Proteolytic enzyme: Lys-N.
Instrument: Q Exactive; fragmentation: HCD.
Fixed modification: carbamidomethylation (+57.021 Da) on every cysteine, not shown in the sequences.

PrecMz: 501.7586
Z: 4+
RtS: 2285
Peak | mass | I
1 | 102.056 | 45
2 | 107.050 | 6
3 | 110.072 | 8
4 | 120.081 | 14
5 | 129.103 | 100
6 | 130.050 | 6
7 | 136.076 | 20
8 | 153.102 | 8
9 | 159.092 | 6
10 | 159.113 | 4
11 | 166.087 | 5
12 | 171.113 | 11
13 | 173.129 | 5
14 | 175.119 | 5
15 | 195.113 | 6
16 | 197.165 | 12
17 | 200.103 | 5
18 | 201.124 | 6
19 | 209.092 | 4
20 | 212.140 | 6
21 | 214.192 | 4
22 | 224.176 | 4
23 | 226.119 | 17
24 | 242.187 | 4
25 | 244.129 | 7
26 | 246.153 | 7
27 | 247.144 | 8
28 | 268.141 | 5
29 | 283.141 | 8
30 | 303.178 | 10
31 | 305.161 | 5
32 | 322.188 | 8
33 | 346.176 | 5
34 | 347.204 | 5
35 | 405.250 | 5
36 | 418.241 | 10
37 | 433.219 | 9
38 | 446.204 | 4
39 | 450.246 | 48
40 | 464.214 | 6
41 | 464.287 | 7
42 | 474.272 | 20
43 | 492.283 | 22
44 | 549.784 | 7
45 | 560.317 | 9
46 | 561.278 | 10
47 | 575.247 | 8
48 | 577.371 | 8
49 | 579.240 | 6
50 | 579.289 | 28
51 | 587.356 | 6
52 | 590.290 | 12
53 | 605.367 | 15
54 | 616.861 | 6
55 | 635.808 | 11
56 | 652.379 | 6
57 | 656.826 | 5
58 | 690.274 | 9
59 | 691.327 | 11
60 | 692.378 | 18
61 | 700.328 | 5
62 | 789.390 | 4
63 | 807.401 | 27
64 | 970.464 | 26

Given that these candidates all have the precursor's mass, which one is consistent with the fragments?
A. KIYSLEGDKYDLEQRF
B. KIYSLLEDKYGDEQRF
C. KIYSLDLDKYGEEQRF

Final answer: A, KIYSLEGDKYDLEQRF.

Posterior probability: 0.99
Marked peaks: 166.087 is y1, 322.188 is y2, 450.246 is y3, 579.289 is y4, 692.378 is y5, 807.401 is y6, 970.464 is y7, 549.784 is y8++, 635.808 is y10++, 700.328 is y11++, 242.187 is b2, 405.250 is b3, 492.283 is b4, 605.367 is b5, 656.826 is b11++, 305.161 is y2-NH3, 433.219 is y3-NH3, 561.278 is y4-H2O, 789.390 is y6-H2O, 691.327 is y11-H2O++, 224.176 is b2-H2O, 474.272 is b4-H2O, 587.356 is b5-H2O, 214.192 is a2, 464.287 is a4, 577.371 is a5, 173.129 is internal-SL-CO, 201.124 is internal-SL, 244.129 is internal-DK, 464.214 is internal-GDKY, 102.056 is immonium E, 120.081 is immonium F, 136.076 is immonium Y